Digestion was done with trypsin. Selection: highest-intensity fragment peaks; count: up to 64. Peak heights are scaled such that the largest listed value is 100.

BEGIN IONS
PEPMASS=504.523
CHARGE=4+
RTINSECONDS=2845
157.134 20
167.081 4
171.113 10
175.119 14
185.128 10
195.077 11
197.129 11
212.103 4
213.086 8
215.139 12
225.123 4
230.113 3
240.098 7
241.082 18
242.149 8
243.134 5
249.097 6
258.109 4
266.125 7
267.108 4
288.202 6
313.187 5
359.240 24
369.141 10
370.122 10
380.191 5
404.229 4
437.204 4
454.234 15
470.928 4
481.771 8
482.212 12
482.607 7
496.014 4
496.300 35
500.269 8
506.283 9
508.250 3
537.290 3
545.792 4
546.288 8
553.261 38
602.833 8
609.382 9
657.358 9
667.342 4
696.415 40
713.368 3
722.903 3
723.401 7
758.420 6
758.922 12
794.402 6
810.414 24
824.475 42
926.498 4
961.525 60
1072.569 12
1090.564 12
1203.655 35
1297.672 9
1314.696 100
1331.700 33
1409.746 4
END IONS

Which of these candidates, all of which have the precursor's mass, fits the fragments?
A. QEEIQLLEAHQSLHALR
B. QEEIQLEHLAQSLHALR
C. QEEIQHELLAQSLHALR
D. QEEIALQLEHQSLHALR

QEEIALQLEHQSLHALR, option D.

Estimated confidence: 99%
What each peak is:
ion	m/z
int(IA-CO)	157.134
y1	175.119
int(IA)	185.128
int(EI-CO)	215.139
int(EI-H2O)	225.123
a2	230.113
b2-H2O	240.098
b2-NH3	241.082
int(LQ)	242.149
int(EI)	243.134
int(EH-H2O)	249.097
b2	258.109
int(HQ)	266.125
int(EH)	267.108
y2	288.202
int(ALQ)	313.187
y3	359.240
b3-H2O	369.141
b3-NH3	370.122
int(LEH)	380.191
y7-NH3++	404.229
y4	496.300
parent-NH3++++	500.269
int(QLEH)	508.250
y9++	545.792
b5-H2O	553.261
y5	609.382
y11-H2O++	657.358
y6	696.415
y12++	722.903
y13++	758.420
b7-H2O	794.402
y7	824.475
y8	961.525
y9-H2O	1072.569
y9	1090.564
y10	1203.655
y11-NH3	1314.696
y11	1331.700